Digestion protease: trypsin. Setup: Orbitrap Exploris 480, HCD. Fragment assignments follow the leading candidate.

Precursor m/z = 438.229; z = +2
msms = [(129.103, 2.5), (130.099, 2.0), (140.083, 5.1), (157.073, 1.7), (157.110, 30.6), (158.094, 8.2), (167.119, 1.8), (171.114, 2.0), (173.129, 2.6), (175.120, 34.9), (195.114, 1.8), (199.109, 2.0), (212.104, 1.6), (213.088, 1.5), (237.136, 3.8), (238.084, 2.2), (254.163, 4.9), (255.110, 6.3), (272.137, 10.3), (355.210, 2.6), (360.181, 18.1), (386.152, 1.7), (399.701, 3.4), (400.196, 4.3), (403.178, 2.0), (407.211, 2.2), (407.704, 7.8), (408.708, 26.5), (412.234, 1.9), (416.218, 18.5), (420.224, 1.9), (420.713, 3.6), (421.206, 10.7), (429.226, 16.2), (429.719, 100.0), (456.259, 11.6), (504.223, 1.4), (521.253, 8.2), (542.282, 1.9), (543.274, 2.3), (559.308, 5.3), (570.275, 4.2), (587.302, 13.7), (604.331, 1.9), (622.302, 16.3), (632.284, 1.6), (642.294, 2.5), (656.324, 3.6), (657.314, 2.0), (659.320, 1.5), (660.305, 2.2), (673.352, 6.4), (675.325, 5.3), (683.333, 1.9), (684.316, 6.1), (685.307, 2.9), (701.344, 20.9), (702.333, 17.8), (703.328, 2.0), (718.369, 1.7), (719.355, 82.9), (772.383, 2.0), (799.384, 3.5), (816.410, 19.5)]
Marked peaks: y1 +R (175.12) | y4 +TMN (521.25) | y5 +T (622.30) | y6 +P (719.36) | y6(2+) (360.18) | b2 +RP (254.16) | b3 +T (355.21) | b4 +T (456.26) | b5 +M (587.30) | b6 +N (701.34) | y1-18 (157.11) | y1-17 (158.09) | y2-17 (272.14) | y3-17 (403.18) | y4-17 (504.22) | y6-17 (702.33) | b2-17 (237.14) | b5-17 (570.28) | b6-18 (683.33) | b6-17 (684.32) | a5 (559.31) | a6 (673.35) | prec-18(2+) (429.23) | prec-17(2+) (429.72) | int. PT-28 (171.11) | int. PT (199.11)
Shortlist:
#1 RPTTMNR [confident, 99%]
Mods: none | Chemical formula: C34H62N14O11S | Monoisotopic mass: 874.4443 Da | Share of listed intensity explained: 72% | Bond coverage: 6 of 6 | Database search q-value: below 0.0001 | Observed mass: 874.443 Da | Order taken from the database: none